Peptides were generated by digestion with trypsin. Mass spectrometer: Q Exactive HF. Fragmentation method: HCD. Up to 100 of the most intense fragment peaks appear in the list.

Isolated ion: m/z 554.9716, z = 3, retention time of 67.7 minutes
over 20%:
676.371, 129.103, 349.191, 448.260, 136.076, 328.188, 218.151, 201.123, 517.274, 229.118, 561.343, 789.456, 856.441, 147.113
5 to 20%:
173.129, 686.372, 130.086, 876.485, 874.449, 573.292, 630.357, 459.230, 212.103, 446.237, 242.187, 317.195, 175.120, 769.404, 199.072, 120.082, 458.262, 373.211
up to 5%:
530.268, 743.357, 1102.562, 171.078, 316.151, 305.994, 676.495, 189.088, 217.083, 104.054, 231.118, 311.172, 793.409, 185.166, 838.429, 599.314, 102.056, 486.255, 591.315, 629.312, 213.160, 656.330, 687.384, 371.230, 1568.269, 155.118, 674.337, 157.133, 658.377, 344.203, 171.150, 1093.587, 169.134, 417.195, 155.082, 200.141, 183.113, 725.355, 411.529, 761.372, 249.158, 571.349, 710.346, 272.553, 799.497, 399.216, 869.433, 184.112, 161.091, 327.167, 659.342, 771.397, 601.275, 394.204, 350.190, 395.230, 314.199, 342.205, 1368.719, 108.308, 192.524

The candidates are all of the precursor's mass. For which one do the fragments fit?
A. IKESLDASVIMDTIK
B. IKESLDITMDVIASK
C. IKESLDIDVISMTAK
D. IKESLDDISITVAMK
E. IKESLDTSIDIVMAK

Chosen: E (IKESLDTSIDIVMAK). Matched fragment ions of the b and y series: 6 for A, 6 for B, 7 for C, 8 for D and 16 for E.

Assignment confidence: confident
Fragment assignments: 102.06 [Imm-E], 104.05 [Imm-M], 129.10 [y1-H2O+], 130.09 [y1-NH3+], 147.11 [y1+], 161.09 [TS-CO internal], 171.08 [TS-H2O internal], 185.17 [IV-CO internal], 189.09 [TS internal], 199.07 [ES-H2O internal], 200.14 [y2-H2O+], 201.12 [y2-NH3+], 213.16 [IV internal], 217.08 [ES internal], 218.15 [y2+], 229.12 [LD internal], 231.12 [VM internal], 242.19 [b2+], 316.15 [SLD internal], 328.19 [DIV internal], 342.21 [IDI internal], 344.20 [IVM internal], 349.19 [y3+], 371.23 [b3+], 395.23 [y7++], 448.26 [y4+], 458.26 [b4+], 459.23 [DIVM internal], 517.27 [y14+++], 561.34 [y5+], 571.35 [b5+], 658.38 [a6+], 659.34 [y6-NH3+], 676.37 [y6+], 686.37 [b6+], 769.40 [b7-H2O+], 789.46 [y7+], 856.44 [b8-H2O+], 874.45 [b8+], 876.49 [y8+], 1102.56 [b10+]